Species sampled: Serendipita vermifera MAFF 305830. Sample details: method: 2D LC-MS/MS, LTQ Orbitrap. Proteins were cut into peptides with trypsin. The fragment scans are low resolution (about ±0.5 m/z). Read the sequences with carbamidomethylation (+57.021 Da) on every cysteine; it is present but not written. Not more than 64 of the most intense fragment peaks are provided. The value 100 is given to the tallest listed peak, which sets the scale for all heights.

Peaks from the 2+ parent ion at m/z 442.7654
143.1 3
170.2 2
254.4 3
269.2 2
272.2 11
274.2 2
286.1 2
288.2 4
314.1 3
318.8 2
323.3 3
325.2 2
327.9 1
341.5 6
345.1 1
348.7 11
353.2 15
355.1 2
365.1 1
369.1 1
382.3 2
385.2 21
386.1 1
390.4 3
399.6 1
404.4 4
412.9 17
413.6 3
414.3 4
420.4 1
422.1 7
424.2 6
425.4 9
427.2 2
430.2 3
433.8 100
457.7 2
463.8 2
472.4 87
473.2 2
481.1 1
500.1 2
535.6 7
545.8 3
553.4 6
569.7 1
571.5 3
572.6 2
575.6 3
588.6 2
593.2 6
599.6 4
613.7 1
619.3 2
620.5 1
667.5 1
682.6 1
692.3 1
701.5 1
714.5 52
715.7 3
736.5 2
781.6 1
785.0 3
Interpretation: VATLLDPR
Reliability: 90%
Mods: none
Chemical formula: C39H69N11O12
Monoisotopic mass: 883.5127 Da
Mass error: +4.0 ppm
Backbone bonds with an ion: 2 of 7
Protein match: Uncharacterized protein (M408DRAFT_330141, A0A0C3B4X6)
Protein positions: 59-66
Protein's organism: Serendipita vermifera
Fragment ions:
m/z 714.5: y6
m/z 385.2: b4
m/z 348.7: y6-H2O^2
m/z 143.1: a2
m/z 272.2: y2 or b3
m/z 433.8: precursor-H2O^2
m/z 386.1: b4 isotope
m/z 715.7: y6 isotope